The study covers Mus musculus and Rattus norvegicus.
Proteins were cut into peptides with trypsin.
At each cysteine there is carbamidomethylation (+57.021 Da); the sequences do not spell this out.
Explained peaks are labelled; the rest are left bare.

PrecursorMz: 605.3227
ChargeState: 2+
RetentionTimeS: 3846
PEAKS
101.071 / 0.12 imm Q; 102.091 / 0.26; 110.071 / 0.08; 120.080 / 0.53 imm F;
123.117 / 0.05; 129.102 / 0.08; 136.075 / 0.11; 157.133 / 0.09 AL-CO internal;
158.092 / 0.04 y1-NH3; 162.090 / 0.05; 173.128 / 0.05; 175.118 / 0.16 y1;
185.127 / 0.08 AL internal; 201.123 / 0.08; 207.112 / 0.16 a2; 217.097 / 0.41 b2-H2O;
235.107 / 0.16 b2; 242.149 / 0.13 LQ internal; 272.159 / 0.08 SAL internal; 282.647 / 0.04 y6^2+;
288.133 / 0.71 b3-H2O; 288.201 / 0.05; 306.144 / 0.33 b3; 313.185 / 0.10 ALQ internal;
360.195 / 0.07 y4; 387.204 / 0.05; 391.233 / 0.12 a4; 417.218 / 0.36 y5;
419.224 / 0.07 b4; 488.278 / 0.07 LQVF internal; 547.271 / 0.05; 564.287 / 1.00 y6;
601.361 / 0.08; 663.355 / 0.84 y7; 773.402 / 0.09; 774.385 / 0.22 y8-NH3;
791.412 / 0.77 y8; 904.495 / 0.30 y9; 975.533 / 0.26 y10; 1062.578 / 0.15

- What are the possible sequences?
  FSALQVFGGAGR - 99%

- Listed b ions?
  b2, b3 and b4.